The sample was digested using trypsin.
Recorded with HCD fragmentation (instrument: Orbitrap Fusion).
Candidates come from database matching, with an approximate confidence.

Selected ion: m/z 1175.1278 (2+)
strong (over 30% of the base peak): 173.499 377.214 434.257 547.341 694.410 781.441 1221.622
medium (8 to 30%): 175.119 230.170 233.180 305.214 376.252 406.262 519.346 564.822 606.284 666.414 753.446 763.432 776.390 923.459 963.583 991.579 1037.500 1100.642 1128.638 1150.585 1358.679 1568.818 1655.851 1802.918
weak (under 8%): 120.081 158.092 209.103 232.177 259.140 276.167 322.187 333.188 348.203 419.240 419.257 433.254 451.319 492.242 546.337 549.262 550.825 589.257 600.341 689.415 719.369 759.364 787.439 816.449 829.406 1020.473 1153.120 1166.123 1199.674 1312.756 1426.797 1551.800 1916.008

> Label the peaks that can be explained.
- y1, 175.119
- y2, 276.167
- y3, 377.214
- y4, 492.242
- y5, 549.262
- y6, 606.284
- y7, 719.369
- y8, 776.390
- y9, 923.459
- y10, 1037.500
- y11, 1150.585
- y12, 1221.622
- y13, 1358.679
- y15, 1568.818
- y16, 1655.851
- y17, 1802.918
- y18, 1916.008
- b1, 434.257
- b2, 547.341
- b3, 694.410
- b4, 781.441
- b6, 991.579
- b7, 1128.638
- b8, 1199.674
- b9, 1312.756
- b10, 1426.797
- b11++, 787.439
- y1-NH3, 158.092
- y2-NH3, 259.140
- y6-NH3, 589.257
- y8-NH3, 759.364
- y10-NH3, 1020.473
- y15-NH3, 1551.800
- b4-H2O, 763.432
- a1, 406.262
- a2, 519.346
- a3, 666.414
- a4, 753.446
- a6, 963.583
- a7, 1100.642
- parent-H2O++, 1166.123
- int HA, 209.103
- int LHA, 322.187
- int PLH, 348.203
- int PLHA, 419.240
- immonium F, 120.081
- intact tag, 305.214

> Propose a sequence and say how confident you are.
[+304.2071]-ELFSPLHALNFGIGGDTTR (secure, 99%)

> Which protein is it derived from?
Platelet-activating factor acetylhydrolase IB subunit alpha2 (Pafah1b2, O35264), residues 61 to 79.

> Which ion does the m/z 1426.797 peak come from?
The m/z 1426.797 peak is b10, meaning the first 10 residues (ELFSPLHALN), charge 1+.